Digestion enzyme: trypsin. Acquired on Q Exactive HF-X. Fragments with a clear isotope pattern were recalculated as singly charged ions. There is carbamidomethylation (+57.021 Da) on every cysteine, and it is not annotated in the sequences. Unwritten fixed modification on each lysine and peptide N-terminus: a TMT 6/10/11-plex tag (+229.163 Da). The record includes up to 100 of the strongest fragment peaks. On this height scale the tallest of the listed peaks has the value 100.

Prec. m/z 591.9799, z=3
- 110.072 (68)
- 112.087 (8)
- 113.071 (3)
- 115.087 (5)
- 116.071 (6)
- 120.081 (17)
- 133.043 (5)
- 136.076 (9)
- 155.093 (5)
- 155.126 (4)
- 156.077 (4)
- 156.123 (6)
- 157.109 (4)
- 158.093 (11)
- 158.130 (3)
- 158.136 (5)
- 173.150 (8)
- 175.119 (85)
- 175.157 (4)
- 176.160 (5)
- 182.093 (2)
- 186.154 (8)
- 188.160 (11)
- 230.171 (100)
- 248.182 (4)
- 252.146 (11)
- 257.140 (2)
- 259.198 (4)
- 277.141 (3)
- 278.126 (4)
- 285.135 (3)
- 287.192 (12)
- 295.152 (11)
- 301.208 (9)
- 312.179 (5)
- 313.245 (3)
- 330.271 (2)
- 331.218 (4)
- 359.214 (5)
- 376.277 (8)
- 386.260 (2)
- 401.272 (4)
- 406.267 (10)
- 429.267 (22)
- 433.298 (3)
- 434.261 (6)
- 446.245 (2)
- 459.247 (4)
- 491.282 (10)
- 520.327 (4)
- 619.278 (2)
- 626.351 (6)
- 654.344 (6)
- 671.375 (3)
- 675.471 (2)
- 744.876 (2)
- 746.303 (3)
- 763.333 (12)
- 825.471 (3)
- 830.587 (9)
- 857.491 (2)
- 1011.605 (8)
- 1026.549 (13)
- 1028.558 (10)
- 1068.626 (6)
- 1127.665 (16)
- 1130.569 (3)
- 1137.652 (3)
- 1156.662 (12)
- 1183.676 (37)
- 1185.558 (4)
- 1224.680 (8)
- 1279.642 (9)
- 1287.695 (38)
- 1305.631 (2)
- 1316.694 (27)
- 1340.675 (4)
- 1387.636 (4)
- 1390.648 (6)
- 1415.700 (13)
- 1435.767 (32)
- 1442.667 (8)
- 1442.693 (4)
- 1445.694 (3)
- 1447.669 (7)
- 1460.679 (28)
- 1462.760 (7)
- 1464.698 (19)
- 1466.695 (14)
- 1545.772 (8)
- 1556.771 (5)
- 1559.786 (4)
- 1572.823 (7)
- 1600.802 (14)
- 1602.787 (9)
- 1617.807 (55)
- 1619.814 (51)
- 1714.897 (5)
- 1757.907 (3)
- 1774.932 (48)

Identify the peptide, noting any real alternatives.
  GFGYKGSCFHR	99%

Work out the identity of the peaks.
175.119 -> y(1) +R, 312.179 -> y(2) +H, 459.247 -> y(3) +F, 619.278 -> y(4) +C, 763.333 -> y(6) +GS, 1340.675 -> y(9) +GYK, 287.192 -> b(1) +G, 434.261 -> b(2) +F, 491.282 -> b(3) +G, 654.344 -> b(4) +Y, 1011.605 -> b(5) +K, 1068.626 -> b(6) +G, 1462.760 -> b(9) +SCF, 157.109 -> y(1)-H2O, 158.093 -> y(1)-NH3, 295.152 -> y(2)-NH3, 746.303 -> y(6)-NH3, 1137.652 -> b(7)-H2O, 259.198 -> a(1), 406.267 -> a(2), 626.351 -> a(4), 110.072 -> immonium H, 112.087 -> immonium R-NH3, 120.081 -> immonium F, 133.043 -> immonium C(cam), 136.076 -> immonium Y, 230.171 -> whole tag

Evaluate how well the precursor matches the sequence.
-0.4 ppm, based on a calculated m/z of 591.9802.

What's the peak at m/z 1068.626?
mz=1068.626; ion=b(6); description=the first 6 residues (GFGYKG), charge 1+